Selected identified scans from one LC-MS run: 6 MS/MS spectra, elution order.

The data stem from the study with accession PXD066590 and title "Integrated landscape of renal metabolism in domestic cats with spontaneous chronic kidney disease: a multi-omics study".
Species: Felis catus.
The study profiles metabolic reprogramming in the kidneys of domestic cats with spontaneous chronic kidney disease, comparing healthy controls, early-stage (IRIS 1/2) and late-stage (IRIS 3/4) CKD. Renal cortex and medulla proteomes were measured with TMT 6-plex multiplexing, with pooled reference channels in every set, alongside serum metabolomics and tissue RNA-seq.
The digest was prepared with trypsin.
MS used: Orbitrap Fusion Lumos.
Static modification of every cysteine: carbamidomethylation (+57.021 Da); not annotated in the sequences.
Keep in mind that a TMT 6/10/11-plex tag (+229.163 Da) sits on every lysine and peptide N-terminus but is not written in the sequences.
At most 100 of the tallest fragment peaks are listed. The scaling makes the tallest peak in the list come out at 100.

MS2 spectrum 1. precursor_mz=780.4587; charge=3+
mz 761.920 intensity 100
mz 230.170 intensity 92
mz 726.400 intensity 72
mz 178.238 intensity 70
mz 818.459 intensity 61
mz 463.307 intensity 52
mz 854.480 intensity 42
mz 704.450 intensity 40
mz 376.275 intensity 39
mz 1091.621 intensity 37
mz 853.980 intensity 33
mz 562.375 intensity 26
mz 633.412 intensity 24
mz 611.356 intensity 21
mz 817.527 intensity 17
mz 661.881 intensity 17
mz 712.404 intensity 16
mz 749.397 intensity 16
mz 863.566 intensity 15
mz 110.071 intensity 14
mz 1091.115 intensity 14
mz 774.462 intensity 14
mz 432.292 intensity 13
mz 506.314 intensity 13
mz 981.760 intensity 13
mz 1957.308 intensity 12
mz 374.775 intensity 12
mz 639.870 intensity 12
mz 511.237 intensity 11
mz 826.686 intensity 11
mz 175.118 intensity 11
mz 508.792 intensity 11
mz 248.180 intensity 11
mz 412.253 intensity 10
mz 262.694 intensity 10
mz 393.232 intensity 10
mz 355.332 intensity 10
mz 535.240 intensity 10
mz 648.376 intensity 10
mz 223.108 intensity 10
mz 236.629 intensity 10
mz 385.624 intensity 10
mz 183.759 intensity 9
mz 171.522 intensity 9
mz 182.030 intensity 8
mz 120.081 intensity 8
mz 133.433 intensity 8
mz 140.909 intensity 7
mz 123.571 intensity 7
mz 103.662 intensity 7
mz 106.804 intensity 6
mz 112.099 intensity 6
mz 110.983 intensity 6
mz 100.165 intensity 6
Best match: YIKPTCTEALAAVSK
Confidence in the match: 99%
Precursor mass error: +0.2 ppm
Bonds covered: 12 of 14
Peak assignments:
* 761.92 = b9^2+
* 230.17 = intact tag
* 726.40 = b8^2+
* 818.46 = b10^2+
* 463.31 = y2
* 854.48 = b11^2+ isotope
* 704.45 = y5
* 376.28 = y1
* 853.98 = b11^2+
* 562.38 = y3
* 633.41 = y4
* 611.36 = b6^2+
* 817.53 = y6
* 661.88 = b7^2+
* 863.57 = b3
* 432.29 = b3^2+
* 506.31 = b2
* 393.23 = b1

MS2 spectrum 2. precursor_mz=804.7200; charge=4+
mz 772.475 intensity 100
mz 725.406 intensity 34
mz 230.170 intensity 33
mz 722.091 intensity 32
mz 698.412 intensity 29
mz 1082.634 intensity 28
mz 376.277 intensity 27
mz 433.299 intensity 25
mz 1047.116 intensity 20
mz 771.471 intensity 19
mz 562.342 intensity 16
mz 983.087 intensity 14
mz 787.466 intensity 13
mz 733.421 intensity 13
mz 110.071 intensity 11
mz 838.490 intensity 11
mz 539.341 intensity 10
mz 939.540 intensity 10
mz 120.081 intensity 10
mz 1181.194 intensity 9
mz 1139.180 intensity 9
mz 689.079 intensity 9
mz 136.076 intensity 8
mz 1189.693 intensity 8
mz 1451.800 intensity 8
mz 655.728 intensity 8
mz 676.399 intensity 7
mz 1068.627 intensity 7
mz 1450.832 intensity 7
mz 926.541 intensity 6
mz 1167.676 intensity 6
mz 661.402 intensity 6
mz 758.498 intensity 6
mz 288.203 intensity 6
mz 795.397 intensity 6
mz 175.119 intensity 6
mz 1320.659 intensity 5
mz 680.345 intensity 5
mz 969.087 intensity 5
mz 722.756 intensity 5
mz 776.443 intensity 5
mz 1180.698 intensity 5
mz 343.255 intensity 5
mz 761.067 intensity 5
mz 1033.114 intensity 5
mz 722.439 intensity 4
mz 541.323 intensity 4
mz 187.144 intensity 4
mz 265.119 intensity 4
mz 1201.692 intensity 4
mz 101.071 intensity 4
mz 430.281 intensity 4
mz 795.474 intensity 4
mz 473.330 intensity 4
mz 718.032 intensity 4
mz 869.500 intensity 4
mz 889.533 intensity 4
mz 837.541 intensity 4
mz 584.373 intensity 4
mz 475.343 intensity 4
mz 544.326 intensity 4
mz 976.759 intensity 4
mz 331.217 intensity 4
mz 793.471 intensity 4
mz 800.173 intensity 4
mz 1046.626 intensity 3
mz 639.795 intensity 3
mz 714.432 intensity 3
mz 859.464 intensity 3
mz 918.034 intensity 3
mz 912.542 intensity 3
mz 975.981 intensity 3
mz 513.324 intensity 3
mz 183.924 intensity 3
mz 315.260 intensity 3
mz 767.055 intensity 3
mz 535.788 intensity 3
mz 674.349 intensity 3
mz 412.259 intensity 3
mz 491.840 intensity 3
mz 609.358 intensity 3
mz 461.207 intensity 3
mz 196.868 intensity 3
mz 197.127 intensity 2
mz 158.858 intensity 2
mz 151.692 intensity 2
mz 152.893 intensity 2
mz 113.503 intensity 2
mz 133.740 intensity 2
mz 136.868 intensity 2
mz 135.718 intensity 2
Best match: TKPVTGNLRPEEALQALTIYEGK
Confidence in the match: 99%
Precursor mass error: -0.8 ppm
Bonds covered: 11 of 22
Peak assignments:
* 725.41 = y4
* 230.17 = intact tag
* 722.09 = b16^3+
* 698.41 = b15^3+
* 1082.63 = b16^2+
* 376.28 = y1
* 433.30 = y2
* 1047.12 = b15^2+
* 562.34 = y3
* 983.09 = b14^2+
* 838.49 = y5
* 939.54 = y6
* 1181.19 = b18-17^2+
* 1139.18 = b17^2+
* 136.08 = Imm-Y
* 1189.69 = b18^2+
* 655.73 = b14^3+
* 926.54 = b13^2+
* 1180.70 = b18-18^2+
* 101.07 = Imm-Q
* 544.33 = y3-18
* 331.22 = b1
* 793.47 = b18^3+
* 918.03 = b13-17^2+
* 513.32 = b6-17^2+
* 197.13 = int(PV)

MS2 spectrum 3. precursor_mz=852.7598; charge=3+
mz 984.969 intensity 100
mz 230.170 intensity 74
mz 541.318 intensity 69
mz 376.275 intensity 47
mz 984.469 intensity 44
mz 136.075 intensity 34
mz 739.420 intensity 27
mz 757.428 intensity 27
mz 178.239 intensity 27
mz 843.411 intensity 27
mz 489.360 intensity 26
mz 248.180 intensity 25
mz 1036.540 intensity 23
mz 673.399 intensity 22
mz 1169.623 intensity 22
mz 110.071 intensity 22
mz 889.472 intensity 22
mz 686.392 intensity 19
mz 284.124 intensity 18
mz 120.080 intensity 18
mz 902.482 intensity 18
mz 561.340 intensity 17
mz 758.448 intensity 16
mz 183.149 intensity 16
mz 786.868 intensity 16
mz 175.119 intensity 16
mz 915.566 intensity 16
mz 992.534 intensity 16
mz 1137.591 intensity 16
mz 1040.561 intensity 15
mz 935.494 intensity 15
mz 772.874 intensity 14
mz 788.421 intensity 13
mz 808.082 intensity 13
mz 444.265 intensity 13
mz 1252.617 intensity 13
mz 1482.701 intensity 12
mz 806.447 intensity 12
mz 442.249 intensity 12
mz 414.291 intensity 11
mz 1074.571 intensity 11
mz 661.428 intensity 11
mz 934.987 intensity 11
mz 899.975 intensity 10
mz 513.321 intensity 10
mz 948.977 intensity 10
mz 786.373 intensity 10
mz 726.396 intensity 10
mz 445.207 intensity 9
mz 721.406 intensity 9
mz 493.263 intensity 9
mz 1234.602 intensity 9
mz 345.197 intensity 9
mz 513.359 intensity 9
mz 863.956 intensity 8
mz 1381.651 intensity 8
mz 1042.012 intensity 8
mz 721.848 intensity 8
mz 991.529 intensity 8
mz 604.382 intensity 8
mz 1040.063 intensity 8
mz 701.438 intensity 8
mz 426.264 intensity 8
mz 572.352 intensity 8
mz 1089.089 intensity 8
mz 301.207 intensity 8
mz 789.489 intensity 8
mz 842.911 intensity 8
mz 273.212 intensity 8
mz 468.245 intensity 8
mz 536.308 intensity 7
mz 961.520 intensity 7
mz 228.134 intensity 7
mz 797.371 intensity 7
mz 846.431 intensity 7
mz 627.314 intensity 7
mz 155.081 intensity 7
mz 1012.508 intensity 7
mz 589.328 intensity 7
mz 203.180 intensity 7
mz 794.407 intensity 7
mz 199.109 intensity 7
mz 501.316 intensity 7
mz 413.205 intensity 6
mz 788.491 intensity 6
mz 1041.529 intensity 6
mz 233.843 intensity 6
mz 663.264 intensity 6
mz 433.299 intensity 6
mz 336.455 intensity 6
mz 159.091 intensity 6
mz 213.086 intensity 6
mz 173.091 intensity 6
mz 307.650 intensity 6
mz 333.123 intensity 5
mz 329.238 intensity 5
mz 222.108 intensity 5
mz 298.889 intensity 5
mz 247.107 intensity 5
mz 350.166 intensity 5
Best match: DPVPTYTATEDTFTDTANLVR
Confidence in the match: 99%
Precursor mass error: -0.7 ppm
Bonds covered: 16 of 20
Peak assignments:
* 230.17 = intact tag
* 541.32 = b3
* 136.08 = Imm-Y
* 739.42 = b5
* 1036.54 = y9
* 673.40 = y6
* 889.47 = y8
* 120.08 = Imm-F
* 902.48 = b6
* 175.12 = y1
* 1137.59 = y10
* 788.42 = y7
* 1252.62 = y11
* 1482.70 = y13
* 442.25 = b2
* 1074.57 = b8
* 513.32 = a3
* 721.41 = b5-18
* 1234.60 = y11-18
* 345.20 = b1
* 1381.65 = y12
* 572.35 = y5
* 501.32 = y4

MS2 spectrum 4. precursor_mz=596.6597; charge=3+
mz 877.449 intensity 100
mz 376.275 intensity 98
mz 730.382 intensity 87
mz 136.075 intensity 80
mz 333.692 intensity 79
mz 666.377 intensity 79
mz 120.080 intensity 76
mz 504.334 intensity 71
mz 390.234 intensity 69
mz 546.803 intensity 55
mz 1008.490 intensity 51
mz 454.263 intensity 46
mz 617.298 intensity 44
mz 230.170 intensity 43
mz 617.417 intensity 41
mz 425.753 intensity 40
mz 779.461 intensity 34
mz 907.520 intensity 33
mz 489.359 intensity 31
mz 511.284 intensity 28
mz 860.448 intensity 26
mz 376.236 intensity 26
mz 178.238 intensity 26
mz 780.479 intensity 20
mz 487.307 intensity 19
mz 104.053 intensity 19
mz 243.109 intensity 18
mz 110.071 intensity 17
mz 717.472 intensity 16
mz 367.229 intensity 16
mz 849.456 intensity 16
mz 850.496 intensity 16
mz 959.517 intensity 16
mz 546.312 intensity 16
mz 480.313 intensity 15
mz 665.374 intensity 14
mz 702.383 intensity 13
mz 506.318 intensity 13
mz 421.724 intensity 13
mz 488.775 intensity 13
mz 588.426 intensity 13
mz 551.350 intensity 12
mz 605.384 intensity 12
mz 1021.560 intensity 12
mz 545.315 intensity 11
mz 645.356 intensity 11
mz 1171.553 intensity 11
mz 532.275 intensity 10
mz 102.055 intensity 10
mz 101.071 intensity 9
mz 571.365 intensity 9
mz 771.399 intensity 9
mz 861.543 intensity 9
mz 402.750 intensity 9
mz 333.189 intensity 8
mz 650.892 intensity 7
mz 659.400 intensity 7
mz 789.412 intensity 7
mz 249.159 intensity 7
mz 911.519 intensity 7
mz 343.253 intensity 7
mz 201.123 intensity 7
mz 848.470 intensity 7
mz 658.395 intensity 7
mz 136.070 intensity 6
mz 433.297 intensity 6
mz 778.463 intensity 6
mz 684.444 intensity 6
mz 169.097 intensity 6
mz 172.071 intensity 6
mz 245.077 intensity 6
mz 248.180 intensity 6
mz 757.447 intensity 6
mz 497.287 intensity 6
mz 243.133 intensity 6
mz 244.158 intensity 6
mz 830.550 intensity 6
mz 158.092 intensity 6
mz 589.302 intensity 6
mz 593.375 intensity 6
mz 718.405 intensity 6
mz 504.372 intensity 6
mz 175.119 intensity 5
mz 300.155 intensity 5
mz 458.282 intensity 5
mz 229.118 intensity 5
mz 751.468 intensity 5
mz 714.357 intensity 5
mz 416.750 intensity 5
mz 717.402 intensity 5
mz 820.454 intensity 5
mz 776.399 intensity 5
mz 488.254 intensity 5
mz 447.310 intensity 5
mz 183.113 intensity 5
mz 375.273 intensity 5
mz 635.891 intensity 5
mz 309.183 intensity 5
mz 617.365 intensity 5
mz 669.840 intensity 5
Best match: EEELFMYLQK
Confidence in the match: 99%
Precursor mass error: -0.5 ppm
Bonds covered: 8 of 9
Peak assignments:
* 877.45 = b5
* 376.28 = y1
* 730.38 = b4
* 136.08 = Imm-Y
* 120.08 = Imm-F
* 504.33 = y2
* 1008.49 = b6
* 617.30 = b3
* 230.17 = intact tag
* 617.42 = y3
* 780.48 = y4
* 487.31 = y2-17
* 104.05 = Imm-M
* 849.46 = a5
* 702.38 = a4
* 1171.55 = b7
* 102.06 = Imm-E
* 101.07 = Imm-Q
* 911.52 = y5
* 244.16 = y2-17^2+
* 589.30 = a3
* 488.25 = b2

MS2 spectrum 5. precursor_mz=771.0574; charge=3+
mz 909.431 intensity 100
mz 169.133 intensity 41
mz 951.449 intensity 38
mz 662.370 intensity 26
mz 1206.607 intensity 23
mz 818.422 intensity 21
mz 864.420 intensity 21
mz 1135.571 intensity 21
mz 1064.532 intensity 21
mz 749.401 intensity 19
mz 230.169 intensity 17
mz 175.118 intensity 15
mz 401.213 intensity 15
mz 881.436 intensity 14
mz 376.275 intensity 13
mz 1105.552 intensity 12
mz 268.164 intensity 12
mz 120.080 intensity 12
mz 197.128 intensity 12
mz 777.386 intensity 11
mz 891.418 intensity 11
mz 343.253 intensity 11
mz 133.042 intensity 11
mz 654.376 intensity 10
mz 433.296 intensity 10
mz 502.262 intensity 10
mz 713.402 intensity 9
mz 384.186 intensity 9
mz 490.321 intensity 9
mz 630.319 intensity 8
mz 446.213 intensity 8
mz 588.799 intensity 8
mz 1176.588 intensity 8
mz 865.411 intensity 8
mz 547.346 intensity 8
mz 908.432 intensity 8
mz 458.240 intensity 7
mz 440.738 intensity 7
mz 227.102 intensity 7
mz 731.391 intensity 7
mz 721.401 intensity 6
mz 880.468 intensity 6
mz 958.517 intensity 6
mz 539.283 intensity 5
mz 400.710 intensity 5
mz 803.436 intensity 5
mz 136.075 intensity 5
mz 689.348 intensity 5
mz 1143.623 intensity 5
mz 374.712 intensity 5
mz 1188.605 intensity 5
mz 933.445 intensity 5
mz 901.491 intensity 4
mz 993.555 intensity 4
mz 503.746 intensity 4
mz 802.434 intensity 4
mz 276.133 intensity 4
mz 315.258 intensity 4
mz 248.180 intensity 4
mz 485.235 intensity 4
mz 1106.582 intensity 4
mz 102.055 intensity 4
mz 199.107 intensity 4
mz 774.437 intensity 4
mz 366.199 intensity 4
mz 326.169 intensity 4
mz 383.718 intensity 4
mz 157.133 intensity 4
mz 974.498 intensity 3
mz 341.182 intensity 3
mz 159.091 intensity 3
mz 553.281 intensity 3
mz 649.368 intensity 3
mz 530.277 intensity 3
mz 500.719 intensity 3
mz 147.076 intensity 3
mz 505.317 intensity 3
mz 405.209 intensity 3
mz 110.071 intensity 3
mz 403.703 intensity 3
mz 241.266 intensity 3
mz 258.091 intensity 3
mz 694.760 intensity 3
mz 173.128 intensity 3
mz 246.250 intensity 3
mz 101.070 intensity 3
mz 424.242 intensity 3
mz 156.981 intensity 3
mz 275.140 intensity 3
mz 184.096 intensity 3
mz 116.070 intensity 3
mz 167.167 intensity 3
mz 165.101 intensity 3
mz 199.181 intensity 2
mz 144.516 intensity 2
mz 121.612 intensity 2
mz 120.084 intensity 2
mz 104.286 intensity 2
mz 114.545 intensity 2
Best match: LFGDSCPVAALSSFQTPER
Confidence in the match: 99%
Precursor mass error: -0.6 ppm
Bonds covered: 16 of 18
Peak assignments:
* 909.43 = b6
* 169.13 = int(PV-28)
* 951.45 = y8
* 662.37 = b4
* 1206.61 = y11
* 864.42 = y7
* 1135.57 = y10
* 1064.53 = y9
* 749.40 = b5
* 230.17 = intact tag
* 175.12 = y1
* 401.21 = y3
* 881.44 = a6
* 1105.55 = b8
* 268.16 = int(PVA)
* 120.08 = Imm-F
* 197.13 = int(PV)
* 777.39 = y6
* 891.42 = b6-18
* 343.25 = b1
* 133.04 = Imm-C(cam)
* 502.26 = y4
* 384.19 = y3-17
* 490.32 = b2
* 630.32 = y5
* 1176.59 = b9
* 547.35 = b3
* 227.10 = int(PE)
* 731.39 = b5-18
* 721.40 = a5
* 1188.61 = y11-18
* 933.45 = y8-18
* 276.13 = int(FQ)
* 315.26 = a1
* 485.24 = y4-17
* 102.06 = Imm-E
* 199.11 = int(TP)
* 258.09 = int(CP)
* 101.07 = Imm-Q

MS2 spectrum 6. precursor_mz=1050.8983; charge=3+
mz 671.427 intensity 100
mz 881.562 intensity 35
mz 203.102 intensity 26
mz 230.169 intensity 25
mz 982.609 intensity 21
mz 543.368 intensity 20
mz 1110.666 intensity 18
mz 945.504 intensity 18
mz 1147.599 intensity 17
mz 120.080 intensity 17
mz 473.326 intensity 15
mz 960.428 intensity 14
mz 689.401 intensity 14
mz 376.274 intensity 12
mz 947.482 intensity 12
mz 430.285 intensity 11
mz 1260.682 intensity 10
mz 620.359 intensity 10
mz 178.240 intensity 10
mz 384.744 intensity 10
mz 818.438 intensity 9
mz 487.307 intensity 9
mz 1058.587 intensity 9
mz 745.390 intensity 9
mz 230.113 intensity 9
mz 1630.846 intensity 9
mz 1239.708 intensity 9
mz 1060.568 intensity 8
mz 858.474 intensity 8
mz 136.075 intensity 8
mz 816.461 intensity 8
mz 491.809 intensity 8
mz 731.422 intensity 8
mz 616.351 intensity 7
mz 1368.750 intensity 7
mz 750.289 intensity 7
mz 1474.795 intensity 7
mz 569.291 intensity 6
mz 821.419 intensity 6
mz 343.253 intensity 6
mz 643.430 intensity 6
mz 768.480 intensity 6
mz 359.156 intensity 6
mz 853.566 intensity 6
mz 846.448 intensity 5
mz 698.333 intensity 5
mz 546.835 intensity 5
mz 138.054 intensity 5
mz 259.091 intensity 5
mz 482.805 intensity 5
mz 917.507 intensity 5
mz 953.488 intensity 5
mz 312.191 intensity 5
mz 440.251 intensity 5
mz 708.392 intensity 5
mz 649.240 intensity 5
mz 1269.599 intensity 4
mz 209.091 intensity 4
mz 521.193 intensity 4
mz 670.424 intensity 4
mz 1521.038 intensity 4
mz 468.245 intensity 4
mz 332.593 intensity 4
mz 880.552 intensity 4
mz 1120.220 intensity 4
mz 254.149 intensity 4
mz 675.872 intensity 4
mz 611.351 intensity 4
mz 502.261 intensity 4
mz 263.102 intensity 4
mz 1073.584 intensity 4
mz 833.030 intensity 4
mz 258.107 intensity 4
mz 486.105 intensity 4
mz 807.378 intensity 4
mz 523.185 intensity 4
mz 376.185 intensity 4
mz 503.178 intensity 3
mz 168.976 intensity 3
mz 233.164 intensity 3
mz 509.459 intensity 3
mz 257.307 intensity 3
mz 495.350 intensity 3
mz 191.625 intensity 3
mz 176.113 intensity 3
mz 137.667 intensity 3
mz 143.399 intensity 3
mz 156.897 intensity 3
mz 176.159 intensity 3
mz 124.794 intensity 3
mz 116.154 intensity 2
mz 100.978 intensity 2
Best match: LSIQPLTQEEFDFILSLEEKEPS
Confidence in the match: 99%
Precursor mass error: -1.9 ppm
Bonds covered: 18 of 22
Peak assignments:
* 671.43 = b4
* 881.56 = b6
* 203.10 = y2
* 230.17 = intact tag
* 982.61 = b7
* 543.37 = b3
* 1110.67 = b8
* 1147.60 = y8
* 120.08 = Imm-F
* 689.40 = y4
* 947.48 = y6
* 430.29 = b2
* 1260.68 = y9
* 818.44 = y5
* 487.31 = int(EK)
* 745.39 = int(EEKE)
* 230.11 = int(TQ)
* 1630.85 = b12
* 1239.71 = b9
* 1060.57 = y7
* 616.35 = int(EEK)
* 1368.75 = b10
* 1474.80 = b21^2+
* 569.29 = int(PLTQE)
* 343.25 = b1
* 643.43 = a4
* 768.48 = b5
* 359.16 = int(TQE)
* 853.57 = a6
* 698.33 = int(PLTQEE)
* 259.09 = int(EE)
* 312.19 = int(PLT)
* 440.25 = int(QPLT)
* 263.10 = int(FD)
* 258.11 = int(QE)
* 376.19 = int(DFI)